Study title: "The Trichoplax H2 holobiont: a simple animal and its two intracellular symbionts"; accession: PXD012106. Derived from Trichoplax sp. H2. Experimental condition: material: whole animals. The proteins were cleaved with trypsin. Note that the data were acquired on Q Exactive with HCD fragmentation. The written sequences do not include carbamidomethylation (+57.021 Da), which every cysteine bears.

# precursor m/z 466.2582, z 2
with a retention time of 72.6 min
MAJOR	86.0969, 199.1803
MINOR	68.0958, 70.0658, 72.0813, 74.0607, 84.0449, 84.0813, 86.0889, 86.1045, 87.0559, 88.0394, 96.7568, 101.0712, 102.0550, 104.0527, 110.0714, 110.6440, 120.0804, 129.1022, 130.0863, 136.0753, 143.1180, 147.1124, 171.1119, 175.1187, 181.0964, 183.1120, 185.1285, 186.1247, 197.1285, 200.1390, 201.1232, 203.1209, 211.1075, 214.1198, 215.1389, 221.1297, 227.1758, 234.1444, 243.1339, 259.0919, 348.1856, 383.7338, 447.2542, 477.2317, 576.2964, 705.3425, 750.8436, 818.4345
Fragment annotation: 147.1124: y1, 234.1444: y2, 348.1856: y3, 447.2542: y4, 576.2964: y5, 705.3425: y6, 818.4345: y7, 227.1758: b2, 129.1022: y1-H2O, 130.0863: y1-NH3, 199.1803: a2, 186.1247: int(VN-CO), 214.1198: int(VN), 215.1389: int(LE-CO), 243.1339: int(LE), 259.0919: int(EE), 72.0813: imm. V, 84.0449: imm. E-H2O, 84.0813: imm. K-NH3, 86.0969: imm. L/I, 87.0559: imm. N, 102.0550: imm. E
Suggested sequence: LLEEVNSK (confidence 99%)
Molecular formula: C40H70N10O15 | Bond coverage: 7 of 7 | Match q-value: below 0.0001 | Neutral mass: 930.502 Da